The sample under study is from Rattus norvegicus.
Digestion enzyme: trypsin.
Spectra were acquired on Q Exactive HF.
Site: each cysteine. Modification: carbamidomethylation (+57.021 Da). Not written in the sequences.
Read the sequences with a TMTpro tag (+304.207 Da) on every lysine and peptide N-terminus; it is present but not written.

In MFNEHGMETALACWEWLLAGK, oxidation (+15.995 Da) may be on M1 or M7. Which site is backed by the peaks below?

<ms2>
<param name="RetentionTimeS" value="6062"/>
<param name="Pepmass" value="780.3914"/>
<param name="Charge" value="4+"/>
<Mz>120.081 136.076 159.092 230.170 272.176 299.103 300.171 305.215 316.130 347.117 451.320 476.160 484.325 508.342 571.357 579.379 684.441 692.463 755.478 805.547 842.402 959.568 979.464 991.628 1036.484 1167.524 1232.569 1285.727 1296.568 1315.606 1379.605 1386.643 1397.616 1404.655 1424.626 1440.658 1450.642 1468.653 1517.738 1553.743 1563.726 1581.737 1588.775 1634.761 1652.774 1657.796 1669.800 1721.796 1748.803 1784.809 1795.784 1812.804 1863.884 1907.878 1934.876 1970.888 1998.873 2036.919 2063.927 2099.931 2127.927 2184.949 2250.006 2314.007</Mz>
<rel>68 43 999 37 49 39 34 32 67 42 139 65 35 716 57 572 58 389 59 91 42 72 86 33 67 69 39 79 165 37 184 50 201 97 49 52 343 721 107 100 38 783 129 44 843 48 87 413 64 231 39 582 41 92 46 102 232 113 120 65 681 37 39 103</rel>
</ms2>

The answer is M1, corresponding to M[+15.9949]FNEHGMETALACWEWLLAGK. Ion(s) b4 at 842.402, b5 at 979.464 and b6 at 1036.484: match for M1, no match for M7.

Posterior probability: 98%
Explained peaks:
451.32: y1
508.34: y2
579.38: y3
692.46: y4
805.55: y5
991.63: y6
842.40: b4
979.46: b5
1036.48: b6
1167.52: b7
1296.57: b8
1397.62: b9
1468.65: b10
1581.74: b11
1652.77: b12
1812.80: b13
1998.87: b14
2127.93: b15
2314.01: b16
1232.57: b8-CH4SO
1379.61: b9-H2O
1404.66: b10-CH4SO
1450.64: b10-H2O
1517.74: b11-CH4SO
1563.73: b11-H2O
1588.78: b12-CH4SO
1634.76: b12-H2O
1748.80: b13-CH4SO
1795.78: b13-NH3
1934.88: b14-CH4SO
2063.93: b15-CH4SO
2250.01: b16-CH4SO
1440.66: a10
1553.74: a11
1784.81: a13
1970.89: a14
2099.93: a15
272.18: int(WL-CO)
300.17: int(WL)
316.13: int(WE)
347.12: int(CW)
476.16: int(CWE)
120.08: Imm-F
159.09: Imm-W
305.22: cleaved tag